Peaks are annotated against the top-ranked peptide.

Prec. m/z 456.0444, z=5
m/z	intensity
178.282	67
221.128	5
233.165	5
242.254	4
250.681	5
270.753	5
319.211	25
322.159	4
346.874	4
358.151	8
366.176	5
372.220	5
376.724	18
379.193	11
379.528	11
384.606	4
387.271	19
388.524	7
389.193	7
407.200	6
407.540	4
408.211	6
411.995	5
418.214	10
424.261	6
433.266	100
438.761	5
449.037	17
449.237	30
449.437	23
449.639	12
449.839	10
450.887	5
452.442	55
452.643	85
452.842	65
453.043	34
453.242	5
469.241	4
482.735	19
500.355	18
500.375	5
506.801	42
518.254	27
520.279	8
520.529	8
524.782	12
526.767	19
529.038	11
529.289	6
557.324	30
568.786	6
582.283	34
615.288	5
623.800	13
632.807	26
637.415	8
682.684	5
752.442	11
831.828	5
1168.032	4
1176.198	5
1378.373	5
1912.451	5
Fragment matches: 387.271 [y3]; 500.355 [y4]; 250.681 [y4(2+)]; 637.415 [y5]; 319.211 [y5(2+)]; 752.442 [y6]; 376.724 [y6(2+)]; 433.266 [y7(2+)]; 506.801 [y8(2+)]; 557.324 [y9(2+)]; 358.151 [b3]; 418.214 [b7(2+)]; 482.735 [b8(2+)]; 322.159 [b8(3+)]; 518.254 [b9(2+)]; 582.283 [b10(2+)]; 388.524 [b10(3+)]; 632.807 [b11(2+)]; 424.261 [y7-18(2+)]; 623.800 [b11-18(2+)]; 452.442 [parent-18(5+)]; 452.643 [parent-17(5+)]; 366.176 [internal LDH]; 452.842 [parent-17(5+) M+1]; 453.043 [parent-17(5+) M+2]; 453.242 [parent-17(5+) M+3]
Interpretation: YGHINLHEAQTFLDHLIVR (almost certain)
Calculated mass: 2275.1862 Da; Precursor mass error: -0.2 ppm; Neutral mass: 2275.186 Da

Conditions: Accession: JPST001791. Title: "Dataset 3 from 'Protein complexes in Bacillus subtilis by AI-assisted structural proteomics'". In terms of species, the sample is from Bacillus subtilis subsp. subtilis str. 168. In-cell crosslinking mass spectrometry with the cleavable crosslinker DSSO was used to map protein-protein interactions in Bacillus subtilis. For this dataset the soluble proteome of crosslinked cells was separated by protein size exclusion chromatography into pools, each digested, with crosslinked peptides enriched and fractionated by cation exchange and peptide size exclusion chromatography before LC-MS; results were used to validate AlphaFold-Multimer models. The sample: strain: 168; material: cells, soluble proteome; treatment: in-cell crosslinking with DSSO; extract: crosslinked peptides enriched by cation exchange and size exclusion chromatography. Proteins were subjected to digestion with trypsin. The peptides were measured on Orbitrap Fusion Lumos.